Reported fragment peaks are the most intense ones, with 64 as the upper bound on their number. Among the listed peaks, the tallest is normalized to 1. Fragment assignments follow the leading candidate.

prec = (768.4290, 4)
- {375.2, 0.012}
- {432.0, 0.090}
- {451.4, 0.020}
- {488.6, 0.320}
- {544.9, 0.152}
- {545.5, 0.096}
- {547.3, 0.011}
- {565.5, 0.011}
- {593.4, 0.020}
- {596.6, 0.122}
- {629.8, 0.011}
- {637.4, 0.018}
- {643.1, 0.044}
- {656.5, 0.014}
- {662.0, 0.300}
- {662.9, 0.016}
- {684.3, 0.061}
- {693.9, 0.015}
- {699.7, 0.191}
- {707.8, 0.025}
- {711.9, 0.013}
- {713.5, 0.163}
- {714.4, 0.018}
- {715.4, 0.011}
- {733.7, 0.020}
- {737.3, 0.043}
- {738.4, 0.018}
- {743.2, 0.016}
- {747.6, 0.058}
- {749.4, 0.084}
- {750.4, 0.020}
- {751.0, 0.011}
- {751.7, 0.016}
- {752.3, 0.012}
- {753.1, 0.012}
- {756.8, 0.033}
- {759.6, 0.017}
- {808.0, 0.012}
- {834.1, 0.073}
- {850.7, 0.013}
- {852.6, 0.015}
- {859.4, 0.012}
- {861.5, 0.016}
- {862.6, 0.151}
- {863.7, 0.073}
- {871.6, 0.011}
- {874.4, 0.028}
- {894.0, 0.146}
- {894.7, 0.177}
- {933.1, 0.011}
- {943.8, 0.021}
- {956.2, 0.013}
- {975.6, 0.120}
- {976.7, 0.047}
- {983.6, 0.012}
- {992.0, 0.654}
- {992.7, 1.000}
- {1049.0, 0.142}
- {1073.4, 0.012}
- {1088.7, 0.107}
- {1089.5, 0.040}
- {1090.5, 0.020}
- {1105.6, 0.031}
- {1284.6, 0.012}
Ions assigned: 894.0 y15++ | 596.6 y15+++ | 943.8 y16++ | 992.0 y17++ | 662.0 y17+++ | 699.7 y18+++ | 1105.6 y19++ | 737.3 y19+++ | 749.4 b5 | 862.6 b6 | 432.0 b6++ | 975.6 b7 | 1088.7 b8 | 544.9 b8++ | 593.4 b9++ | 643.1 b10++ | 1049.0 y18++ or b18++ | 750.4 b5 M+1 | 863.7 b6 M+1 | 976.7 b7 M+1 | 1089.5 b8 M+1
Ranked matches: {"(tmtpro)-AGNSDLILPVPAFNVINGGSHAGNK(tmtpro)": "90%"}
Mods: a TMTpro tag on the N-terminus and a TMTpro tag on K25
Chemical formula: C124[13C]14H222N34[15N]4O40
Calculated monoisotopic mass: 3069.6857 Da
Bond coverage: 6 of 24
Protein's organism: Mus musculus
Measured neutral mass: 3069.687 Da
Cleavage: one end was not made by the enzyme

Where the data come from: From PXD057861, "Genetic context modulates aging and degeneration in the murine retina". The biological source of the sample is Mus musculus. Sample conditions: material: retina; mixed conditions: nine mouse strains at 4, 12 and 18 months, both sexes, plus pooled carrier channel. Digestion was done with trypsin. Setup: Orbitrap Eclipse, CID. Fragment masses are of low resolution, good to about 0.5 m/z.